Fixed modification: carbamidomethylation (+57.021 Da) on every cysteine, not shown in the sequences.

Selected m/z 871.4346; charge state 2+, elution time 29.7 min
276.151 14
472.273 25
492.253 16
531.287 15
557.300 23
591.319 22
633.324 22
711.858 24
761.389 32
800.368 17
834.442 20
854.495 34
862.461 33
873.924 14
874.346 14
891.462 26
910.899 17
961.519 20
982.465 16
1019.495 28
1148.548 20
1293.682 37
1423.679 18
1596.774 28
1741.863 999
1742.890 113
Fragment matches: 276.151 is y2 +EK, 1293.682 is y11, 711.858 is y12^2 +E, 761.389 is y13^2 +V, 633.324 is b6, 1019.495 is b9 +KEE, 1741.863 is parent
Sequences that fit:
1) GYVEALKEEGIYNEK [90%]
Mods: none
Error: -1.4 ppm
Matched intensity: 70%
Backbone bonds with an ion: 6 of 14
Organism: Flavobacterium johnsoniae
Observed mass: 1740.855 Da
Order taken from the database: G1-Y2, A5-L6, K7-E9, G10-N13, E14-K15

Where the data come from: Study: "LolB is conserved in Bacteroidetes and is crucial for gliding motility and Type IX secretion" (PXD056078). Sample source (organism): Flavobacterium johnsoniae. Protease for the digest: trypsin. Measurements were performed with timsTOF Pro as the instrument.